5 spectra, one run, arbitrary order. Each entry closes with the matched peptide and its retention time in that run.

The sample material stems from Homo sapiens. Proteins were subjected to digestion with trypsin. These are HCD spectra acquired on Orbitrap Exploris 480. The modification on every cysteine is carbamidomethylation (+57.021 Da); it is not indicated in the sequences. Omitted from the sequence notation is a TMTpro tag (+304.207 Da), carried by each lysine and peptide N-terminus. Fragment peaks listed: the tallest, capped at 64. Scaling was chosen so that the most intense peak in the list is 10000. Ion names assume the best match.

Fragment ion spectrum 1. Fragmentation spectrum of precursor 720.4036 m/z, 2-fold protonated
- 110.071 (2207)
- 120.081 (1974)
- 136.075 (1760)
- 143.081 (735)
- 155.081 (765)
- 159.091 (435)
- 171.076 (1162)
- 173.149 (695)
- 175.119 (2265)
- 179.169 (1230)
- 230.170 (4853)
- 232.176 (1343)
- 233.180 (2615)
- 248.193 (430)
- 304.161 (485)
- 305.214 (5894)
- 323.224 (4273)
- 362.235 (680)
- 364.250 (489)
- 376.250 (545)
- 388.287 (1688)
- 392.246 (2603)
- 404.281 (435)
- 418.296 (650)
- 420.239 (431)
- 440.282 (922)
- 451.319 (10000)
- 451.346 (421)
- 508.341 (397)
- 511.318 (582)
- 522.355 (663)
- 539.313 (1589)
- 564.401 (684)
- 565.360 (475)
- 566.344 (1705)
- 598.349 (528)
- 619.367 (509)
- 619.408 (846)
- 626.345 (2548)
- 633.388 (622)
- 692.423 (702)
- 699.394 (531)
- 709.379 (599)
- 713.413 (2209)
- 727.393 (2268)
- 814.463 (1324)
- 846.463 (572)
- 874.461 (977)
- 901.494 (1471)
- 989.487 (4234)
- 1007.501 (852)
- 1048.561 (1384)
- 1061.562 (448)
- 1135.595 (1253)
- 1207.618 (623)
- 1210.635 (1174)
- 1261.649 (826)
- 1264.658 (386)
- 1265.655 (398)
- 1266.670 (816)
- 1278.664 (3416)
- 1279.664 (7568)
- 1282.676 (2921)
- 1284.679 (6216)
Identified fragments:
- y1, 451.319
- y2, 566.344
- y3, 713.413
- y4, 814.463
- y5, 901.494
- y6, 1048.561
- b1, 392.246
- b2, 539.313
- b3, 626.345
- b4, 727.393
- b5, 874.461
- b6, 989.487
- b4-H2O, 709.379
- a1, 364.250
- a2, 511.318
- a3, 598.349
- a4, 699.394
- a5, 846.463
- immonium F, 120.081
- whole tag, 305.214
Best hit: SFSTFDK (prob. 99%)
tR = 67.9 min

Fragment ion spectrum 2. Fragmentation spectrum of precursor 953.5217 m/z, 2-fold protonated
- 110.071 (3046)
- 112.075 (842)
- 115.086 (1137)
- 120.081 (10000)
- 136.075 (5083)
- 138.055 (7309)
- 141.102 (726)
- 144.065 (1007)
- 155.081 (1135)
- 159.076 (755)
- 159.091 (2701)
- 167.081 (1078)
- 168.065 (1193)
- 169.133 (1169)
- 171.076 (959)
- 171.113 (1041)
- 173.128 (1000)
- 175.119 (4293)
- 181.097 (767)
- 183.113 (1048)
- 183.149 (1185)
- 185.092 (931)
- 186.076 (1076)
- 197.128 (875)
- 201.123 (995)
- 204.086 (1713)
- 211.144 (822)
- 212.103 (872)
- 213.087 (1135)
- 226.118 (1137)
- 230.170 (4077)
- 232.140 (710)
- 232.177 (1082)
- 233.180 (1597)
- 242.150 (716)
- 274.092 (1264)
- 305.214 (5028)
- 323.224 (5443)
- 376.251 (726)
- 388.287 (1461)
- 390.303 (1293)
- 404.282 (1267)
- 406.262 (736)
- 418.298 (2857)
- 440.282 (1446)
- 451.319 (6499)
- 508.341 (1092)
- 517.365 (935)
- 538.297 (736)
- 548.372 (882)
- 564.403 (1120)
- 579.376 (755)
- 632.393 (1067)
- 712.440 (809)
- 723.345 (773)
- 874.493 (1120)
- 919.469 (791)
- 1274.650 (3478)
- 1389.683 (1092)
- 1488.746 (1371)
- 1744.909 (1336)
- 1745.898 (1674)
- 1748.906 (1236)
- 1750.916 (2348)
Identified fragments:
- y1, 175.119
- y4, 538.297
- y7, 919.469
- y10, 1274.650
- y11, 1389.683
- y12, 1488.746
- b1, 418.298
- b2, 517.365
- b3, 632.393
- b5, 874.493
- a1, 390.303
- immonium F, 120.081
- immonium Y, 136.075
- whole tag, 305.214
Best hit: LVDQNIFSFYLSR (prob. 99%)
tR = 102.3 min

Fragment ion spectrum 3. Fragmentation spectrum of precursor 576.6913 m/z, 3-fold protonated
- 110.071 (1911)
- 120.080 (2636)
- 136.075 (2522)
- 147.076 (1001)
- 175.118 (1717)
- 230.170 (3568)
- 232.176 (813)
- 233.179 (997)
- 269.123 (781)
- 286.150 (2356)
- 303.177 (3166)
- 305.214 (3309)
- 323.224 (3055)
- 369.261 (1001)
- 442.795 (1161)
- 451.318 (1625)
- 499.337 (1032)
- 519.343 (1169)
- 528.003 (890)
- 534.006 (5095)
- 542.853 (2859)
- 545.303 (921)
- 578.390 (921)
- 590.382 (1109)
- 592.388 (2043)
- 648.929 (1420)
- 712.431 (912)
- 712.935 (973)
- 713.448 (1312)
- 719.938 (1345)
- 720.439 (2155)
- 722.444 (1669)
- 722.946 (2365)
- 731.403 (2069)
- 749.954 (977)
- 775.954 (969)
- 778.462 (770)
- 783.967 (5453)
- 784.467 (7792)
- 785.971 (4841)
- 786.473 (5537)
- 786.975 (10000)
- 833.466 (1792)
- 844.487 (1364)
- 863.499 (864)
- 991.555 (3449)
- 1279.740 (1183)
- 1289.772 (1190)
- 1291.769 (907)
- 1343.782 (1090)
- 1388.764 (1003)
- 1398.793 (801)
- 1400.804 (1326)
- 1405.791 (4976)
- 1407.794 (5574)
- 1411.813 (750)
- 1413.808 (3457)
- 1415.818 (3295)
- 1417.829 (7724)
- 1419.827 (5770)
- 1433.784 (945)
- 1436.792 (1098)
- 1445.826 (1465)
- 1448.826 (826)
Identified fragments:
- y1, 147.076
- y2, 303.177
- y4, 545.303
- y6, 731.403
- y7, 844.487
- y8, 991.555
- b1 2+, 369.261
- b2 2+, 442.795
- b3 2+, 499.337
- b4 2+, 542.853
- b5 2+, 592.388
- b6 2+, 648.929
- b7 2+, 713.448
- y2-NH3, 286.150
- immonium F, 120.080
- whole tag, 305.214
Best hit: KFLSVLERQ (prob. 99%)
tR = 78.2 min

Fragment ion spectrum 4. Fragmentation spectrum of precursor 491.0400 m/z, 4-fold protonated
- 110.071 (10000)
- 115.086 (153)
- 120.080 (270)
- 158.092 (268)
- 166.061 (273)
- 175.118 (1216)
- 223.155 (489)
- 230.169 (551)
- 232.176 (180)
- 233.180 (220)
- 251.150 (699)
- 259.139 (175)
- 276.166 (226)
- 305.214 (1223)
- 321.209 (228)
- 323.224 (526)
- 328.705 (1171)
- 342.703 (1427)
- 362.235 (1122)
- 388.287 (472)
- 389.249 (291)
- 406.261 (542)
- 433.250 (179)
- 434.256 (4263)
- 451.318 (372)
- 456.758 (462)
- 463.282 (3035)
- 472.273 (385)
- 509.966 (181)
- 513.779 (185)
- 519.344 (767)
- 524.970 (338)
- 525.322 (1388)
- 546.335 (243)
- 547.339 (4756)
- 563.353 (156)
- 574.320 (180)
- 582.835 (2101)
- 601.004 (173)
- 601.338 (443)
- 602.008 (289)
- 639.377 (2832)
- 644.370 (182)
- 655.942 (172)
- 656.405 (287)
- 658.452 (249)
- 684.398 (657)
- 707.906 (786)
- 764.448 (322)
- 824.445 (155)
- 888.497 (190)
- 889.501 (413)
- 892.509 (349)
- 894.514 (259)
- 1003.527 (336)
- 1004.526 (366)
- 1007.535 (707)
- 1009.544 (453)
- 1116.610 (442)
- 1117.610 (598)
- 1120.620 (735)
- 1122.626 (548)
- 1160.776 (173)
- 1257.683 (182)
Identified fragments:
- y1, 175.118
- y2, 276.166
- y3, 389.249
- y6 2+, 525.322
- y7 2+, 582.835
- y8 2+, 639.377
- y9 2+, 707.906
- y9 3+, 472.273
- y10 2+, 764.448
- y10 3+, 509.966
- b1, 434.256
- b2, 547.339
- b3, 684.398
- b3 2+, 342.703
- b5 2+, 456.758
- b6 2+, 513.779
- b8 3+, 524.970
- y1-NH3, 158.092
- y2-NH3, 259.139
- y7-NH3 2+, 574.320
- a1, 406.261
- a2, 519.344
- a3, 656.405
- int. LH-CO, 223.155
- int. LH, 251.150
- immonium H, 110.071
- whole tag, 305.214
Best hit: ELHLDNNKLTR (prob. 99%)
tR = 51.6 min

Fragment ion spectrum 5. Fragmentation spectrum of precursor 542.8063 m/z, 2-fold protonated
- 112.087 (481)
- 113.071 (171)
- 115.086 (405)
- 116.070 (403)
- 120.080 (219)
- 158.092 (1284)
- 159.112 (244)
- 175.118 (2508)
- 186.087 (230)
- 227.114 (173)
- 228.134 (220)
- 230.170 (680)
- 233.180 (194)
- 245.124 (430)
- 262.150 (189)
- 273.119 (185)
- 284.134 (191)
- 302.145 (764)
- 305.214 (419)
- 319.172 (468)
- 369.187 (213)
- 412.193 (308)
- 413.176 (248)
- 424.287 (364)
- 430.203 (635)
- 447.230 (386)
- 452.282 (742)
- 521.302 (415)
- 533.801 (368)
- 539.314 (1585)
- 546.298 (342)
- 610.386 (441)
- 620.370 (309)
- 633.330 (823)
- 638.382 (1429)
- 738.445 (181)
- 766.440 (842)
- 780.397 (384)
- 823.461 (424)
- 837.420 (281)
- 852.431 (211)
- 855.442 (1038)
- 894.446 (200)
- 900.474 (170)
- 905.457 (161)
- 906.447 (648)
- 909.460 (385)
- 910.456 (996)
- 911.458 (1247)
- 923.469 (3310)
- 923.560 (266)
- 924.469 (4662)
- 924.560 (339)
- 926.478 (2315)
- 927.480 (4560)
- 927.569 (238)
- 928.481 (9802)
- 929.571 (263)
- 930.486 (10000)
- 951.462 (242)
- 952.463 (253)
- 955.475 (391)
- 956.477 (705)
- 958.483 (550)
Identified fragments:
- y1, 175.118
- y2, 262.150
- y3, 319.172
- y4, 447.230
- y5, 546.298
- y6, 633.330
- b1, 452.282
- b2, 539.314
- b3, 638.382
- b4, 766.440
- b5, 823.461
- y1-NH3, 158.092
- y2-NH3, 245.124
- y3-NH3, 302.145
- y4-NH3, 430.203
- b2-H2O, 521.302
- b3-H2O, 620.370
- a1, 424.287
- a3, 610.386
- a4, 738.445
- parent-H2O 2+, 533.801
- int. QGS, 273.119
- immonium R-NH3, 112.087
- immonium F, 120.080
- whole tag, 305.214
Best hit: FSVQGSR (prob. 99%)
tR = 39.8 min